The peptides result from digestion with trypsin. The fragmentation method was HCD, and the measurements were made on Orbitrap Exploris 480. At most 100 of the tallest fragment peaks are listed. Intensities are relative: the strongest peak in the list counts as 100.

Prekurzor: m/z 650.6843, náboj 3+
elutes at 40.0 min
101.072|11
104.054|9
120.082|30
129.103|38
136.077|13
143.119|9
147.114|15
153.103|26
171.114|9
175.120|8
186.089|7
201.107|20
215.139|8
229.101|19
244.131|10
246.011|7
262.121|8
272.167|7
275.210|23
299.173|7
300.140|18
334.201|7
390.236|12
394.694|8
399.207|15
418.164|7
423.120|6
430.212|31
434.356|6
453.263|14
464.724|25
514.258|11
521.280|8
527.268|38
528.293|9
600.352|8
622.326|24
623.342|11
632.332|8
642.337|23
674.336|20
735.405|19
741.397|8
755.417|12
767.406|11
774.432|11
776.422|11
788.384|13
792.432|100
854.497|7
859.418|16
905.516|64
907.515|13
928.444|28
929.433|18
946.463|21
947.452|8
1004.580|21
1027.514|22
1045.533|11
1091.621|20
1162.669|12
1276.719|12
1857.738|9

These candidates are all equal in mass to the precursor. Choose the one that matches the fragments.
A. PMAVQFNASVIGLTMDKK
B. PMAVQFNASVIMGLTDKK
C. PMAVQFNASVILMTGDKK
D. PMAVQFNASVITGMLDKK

PMAVQFNASVIGLTMDKK, listed as A. Ion types: b and y; matched: 22 for A, 19 for B, 19 for C and 19 for D.

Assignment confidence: firm
Interpreted peaks: 792.43 = y7; 905.52 = y8; 527.27 = b5; 129.10 = y1-H2O; 430.21 = internal-MAVQ; 120.08 = immonium F; 928.44 = b9-H2O; 622.33 = y5; 275.21 = y2; 1027.51 = b10-H2O; 1004.58 = y9; 946.46 = b9; 1091.62 = y10; 674.34 = b6; 201.11 = a2; 229.10 = b2; 735.41 = y6; 929.43 = b9-NH3; 300.14 = b3; 859.42 = b8; 399.21 = b4; 147.11 = y1; 453.26 = y8 2+; 788.38 = b7; 1162.67 = y11; 1276.72 = y12; 390.24 = y3; 1045.53 = b10; 774.43 = y7-H2O; 101.07 = immonium Q; 776.42 = y14 2+; 767.41 = y14-H2O 2+; 244.13 = internal-DK; 143.12 = internal-AV-CO; 171.11 = internal-AV; 104.05 = immonium M; 521.28 = y4; 215.14 = internal-LT; 262.12 = internal-FN; 186.09 = internal-NA; 299.17 = internal-AVQ